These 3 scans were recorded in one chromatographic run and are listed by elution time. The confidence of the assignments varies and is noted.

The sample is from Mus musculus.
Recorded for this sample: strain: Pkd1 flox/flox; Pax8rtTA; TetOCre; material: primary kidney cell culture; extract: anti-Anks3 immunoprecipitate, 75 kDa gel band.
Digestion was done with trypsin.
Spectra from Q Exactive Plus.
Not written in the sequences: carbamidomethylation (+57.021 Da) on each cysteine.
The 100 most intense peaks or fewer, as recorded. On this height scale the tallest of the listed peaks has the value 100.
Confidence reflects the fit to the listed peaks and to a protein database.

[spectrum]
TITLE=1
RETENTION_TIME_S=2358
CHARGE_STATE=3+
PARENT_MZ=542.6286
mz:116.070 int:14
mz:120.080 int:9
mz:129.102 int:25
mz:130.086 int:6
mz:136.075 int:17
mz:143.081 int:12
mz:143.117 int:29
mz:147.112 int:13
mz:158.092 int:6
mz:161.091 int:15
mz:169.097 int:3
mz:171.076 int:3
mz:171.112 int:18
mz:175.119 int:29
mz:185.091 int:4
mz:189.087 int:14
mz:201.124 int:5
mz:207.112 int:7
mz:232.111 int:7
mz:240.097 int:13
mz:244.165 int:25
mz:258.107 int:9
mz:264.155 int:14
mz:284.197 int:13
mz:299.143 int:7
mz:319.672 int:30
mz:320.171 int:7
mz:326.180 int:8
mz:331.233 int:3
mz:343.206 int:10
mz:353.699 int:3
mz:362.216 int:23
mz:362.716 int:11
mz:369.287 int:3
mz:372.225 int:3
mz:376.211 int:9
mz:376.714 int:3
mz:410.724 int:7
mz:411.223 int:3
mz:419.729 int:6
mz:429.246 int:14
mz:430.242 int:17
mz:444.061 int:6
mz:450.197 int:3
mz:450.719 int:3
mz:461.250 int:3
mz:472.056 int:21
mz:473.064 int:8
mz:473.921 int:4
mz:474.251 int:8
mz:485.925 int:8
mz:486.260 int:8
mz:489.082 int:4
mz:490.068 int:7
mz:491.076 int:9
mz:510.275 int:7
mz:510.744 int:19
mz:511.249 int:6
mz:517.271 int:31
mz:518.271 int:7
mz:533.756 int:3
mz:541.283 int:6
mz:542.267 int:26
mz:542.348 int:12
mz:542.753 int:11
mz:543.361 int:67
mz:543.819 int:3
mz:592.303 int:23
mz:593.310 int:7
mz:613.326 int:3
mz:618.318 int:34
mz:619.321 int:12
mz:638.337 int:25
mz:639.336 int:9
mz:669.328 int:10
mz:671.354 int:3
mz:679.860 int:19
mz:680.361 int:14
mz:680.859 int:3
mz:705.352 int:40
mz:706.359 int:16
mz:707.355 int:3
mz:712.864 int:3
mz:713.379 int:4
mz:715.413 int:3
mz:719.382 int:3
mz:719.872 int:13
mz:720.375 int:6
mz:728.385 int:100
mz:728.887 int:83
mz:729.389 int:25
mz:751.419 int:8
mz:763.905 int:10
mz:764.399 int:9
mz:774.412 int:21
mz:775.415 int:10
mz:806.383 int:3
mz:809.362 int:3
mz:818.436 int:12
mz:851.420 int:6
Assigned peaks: 728.385 is y15^2 | 728.887 is y15^2 13C | 705.352 is y7 | 618.318 is y6 | 517.271 is y5 | 175.119 is y1 | 143.117 is a2 | 729.389 is y15^2 13C2 | 679.860 is y14^2 | 171.112 is b2 | 430.242 is y4 | 706.359 is y7 13C | 680.361 is y14^2 13C | 719.872 is y15-NH3^2 | 818.436 is y8 | 619.321 is y6 13C | 343.206 is y3 | 763.905 is y16^2 | 485.925 is y15^3 | 486.260 is y15^3 13C | 326.180 is y3-NH3 | 518.271 is y5 13C | 510.275 is int PGGR[Methyl]GA | 207.112 is y4-NH3^2 | 720.375 is y15-NH3^2 13C | 158.092 is y1-NH3 | 680.859 is y14^2 13C2 | 719.382 is y15-H2O^2
Best match: VAPGGR[Methyl]GAQLSTSSPAR (confidence 0.85) / none of these (confidence 0.15)

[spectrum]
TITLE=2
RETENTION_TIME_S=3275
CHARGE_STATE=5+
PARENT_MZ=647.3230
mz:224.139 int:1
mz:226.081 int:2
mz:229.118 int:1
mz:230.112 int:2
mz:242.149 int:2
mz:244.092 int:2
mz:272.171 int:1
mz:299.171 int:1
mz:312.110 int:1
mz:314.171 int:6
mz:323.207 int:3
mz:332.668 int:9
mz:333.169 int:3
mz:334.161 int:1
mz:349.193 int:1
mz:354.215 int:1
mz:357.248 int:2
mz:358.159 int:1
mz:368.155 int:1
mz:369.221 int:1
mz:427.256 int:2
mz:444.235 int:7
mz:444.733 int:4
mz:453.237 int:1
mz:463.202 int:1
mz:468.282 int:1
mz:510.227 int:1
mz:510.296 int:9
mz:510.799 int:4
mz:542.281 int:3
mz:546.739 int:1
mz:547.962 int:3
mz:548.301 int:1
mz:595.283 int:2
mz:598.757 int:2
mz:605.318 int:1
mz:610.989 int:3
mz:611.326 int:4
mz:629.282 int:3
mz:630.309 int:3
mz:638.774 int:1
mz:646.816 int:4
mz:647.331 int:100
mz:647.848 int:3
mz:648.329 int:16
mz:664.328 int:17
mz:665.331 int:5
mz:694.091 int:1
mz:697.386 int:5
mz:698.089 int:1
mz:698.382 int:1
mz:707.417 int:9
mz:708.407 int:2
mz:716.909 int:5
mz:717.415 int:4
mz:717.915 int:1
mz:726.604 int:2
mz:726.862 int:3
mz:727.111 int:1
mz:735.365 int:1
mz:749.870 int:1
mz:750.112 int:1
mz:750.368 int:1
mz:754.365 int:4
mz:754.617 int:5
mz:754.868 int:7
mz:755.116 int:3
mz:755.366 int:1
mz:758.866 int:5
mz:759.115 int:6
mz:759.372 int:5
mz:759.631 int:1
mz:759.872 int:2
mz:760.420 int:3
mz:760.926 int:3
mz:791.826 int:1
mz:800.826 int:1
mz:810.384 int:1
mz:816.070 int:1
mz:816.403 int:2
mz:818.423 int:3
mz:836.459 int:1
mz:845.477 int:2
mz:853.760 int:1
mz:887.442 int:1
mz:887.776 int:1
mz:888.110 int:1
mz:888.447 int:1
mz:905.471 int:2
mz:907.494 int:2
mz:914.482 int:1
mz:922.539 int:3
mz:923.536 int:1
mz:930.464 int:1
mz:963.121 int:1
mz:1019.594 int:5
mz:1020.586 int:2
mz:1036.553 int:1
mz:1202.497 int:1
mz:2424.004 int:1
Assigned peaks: no assignments
Best match: not identified

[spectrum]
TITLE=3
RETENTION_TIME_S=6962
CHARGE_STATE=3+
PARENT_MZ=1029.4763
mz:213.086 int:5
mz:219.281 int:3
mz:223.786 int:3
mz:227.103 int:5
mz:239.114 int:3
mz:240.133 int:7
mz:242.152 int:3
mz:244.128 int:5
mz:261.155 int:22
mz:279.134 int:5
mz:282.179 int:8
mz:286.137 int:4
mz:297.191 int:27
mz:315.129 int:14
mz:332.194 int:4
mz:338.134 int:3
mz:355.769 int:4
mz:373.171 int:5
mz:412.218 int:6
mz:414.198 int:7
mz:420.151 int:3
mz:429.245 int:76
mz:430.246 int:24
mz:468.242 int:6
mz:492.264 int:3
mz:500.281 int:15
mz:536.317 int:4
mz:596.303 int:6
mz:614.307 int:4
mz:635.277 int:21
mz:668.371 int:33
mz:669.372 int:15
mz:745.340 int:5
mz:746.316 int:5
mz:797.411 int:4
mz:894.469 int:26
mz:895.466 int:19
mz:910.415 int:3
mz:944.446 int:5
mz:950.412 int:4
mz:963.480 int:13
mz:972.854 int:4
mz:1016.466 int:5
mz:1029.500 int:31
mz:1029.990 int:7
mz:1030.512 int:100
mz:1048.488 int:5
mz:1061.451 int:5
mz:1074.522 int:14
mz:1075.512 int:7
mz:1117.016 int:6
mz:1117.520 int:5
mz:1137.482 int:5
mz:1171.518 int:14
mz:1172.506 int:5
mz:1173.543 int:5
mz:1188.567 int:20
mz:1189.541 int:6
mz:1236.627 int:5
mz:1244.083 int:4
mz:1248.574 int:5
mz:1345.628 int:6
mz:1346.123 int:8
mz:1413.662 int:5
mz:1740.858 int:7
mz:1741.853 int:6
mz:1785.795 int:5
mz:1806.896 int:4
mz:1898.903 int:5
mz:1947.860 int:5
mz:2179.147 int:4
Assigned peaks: 429.245 is y4 | 668.371 is y7 | 297.191 is int PAK | 894.469 is y9 | 430.246 is y4 13C | 261.155 is y2 | 635.277 is int PDVAHD | 895.466 is y9 13C | 500.281 is y5 | 669.372 is y7 13C | 1171.518 is y11-H2O | 315.129 is int GEQ | 963.480 is y10-H3PO4 | 282.179 is b3-H2O | 240.133 is int PAA | 1740.858 is y16-H3PO4 | 414.198 is int VGEQ | 1189.541 is y11 | 468.242 is b5-H2O | 1741.853 is y16-H3PO4 13C | 412.218 is y4-NH3 | 596.303 is b6-H2O | 1345.628 is b13 | 1061.451 is y10 | 1172.506 is y11-NH3 | 1248.574 is b12 | 1413.662 is b26^2 | 227.103 is int PE | 373.171 is int SVGE | 244.128 is y2-NH3 | 213.086 is int PD | 797.411 is y8 | 536.317 is int PAAPAK | 332.194 is y3 | 614.307 is b6 | 286.137 is int VGE | 242.152 is int LQ
Best match: LSVGEQPDVAHDPYEFLQS[Phospho]PEPAAPAKN (confidence 0.90)